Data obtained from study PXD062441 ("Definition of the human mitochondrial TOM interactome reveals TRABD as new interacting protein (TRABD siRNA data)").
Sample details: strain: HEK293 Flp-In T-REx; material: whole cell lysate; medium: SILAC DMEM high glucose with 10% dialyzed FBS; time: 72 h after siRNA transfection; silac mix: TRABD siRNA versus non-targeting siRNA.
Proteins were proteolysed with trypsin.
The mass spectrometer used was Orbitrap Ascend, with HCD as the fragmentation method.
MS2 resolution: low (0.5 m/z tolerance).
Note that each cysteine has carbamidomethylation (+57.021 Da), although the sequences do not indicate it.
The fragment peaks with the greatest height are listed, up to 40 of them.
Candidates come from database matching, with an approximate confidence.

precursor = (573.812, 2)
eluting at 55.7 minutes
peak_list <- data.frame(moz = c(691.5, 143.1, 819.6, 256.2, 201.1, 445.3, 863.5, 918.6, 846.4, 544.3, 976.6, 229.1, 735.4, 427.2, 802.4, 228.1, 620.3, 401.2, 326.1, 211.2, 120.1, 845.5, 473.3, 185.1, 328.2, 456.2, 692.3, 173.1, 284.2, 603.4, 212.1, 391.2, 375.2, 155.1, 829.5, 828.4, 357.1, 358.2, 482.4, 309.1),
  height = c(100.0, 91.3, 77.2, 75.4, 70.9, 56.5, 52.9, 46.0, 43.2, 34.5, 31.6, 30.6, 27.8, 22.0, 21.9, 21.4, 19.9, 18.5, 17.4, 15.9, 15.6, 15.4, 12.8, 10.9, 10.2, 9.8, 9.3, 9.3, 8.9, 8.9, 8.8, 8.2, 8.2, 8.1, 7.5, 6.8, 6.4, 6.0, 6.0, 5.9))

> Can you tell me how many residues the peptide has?
It has 9 residues.

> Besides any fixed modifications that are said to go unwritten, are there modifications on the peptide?
Affirmative: a heavy SILAC label on R9.

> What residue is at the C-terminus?
R, that is, arginine.

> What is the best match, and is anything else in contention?
- DIVQFVPYR(+10.01) [99%]

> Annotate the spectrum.
imm F at 120.1, y1+ at 185.1, a2+ at 201.1, b2-H2O+ at 211.2, b2+ at 229.1, b3+ at 328.2, y3-H2O+ at 427.2, y3+ at 445.3, b4+ at 456.2, y4+ at 544.3, b5+ at 603.4, y5+ at 691.5, y5+ isotope at 692.3, y6-NH3+ at 802.4, y6+ at 819.6, y7+ at 918.6

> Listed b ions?
b2, b3, b4 and b5.